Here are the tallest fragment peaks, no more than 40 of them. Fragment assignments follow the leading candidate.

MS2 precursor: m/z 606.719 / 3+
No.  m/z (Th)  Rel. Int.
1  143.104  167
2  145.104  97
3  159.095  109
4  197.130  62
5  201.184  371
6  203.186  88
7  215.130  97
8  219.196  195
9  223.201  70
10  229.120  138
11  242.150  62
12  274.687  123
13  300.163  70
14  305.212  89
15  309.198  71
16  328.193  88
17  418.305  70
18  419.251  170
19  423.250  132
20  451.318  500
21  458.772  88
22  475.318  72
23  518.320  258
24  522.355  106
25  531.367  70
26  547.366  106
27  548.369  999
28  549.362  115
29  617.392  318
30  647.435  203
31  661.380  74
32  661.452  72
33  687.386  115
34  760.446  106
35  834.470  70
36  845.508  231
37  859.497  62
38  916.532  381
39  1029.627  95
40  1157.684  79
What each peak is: 242.150 (internal LQ), 274.687 (y2²⁺), 305.212 (intact tag), 419.251 (b1), 451.318 (y1), 518.320 (b2), 548.369 (y2), 617.392 (b3), 661.452 (y3), 845.508 (b5), 916.532 (b6), 1029.627 (b7), 1157.684 (b8)
ID: [iTRAQ8plex]-NVVLDALQLPK[iTRAQ8plex]
Estimated probability: 90%
Lower-ranked matches: none
Modified residues: an iTRAQ 8-plex tag on the N-terminus and an iTRAQ 8-plex tag on K11 | Theoretical neutral mass: 1817.1236 Da | Matched intensity: 53% | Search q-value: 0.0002 | Protein's organism: Homo sapiens | Order not shown by the fragments: L4-D5

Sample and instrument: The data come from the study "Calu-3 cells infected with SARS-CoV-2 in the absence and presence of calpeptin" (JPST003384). The sample comes from Homo sapiens. Digestion enzyme: trypsin. The experiment used TripleTOF 5600 as its mass spectrometer.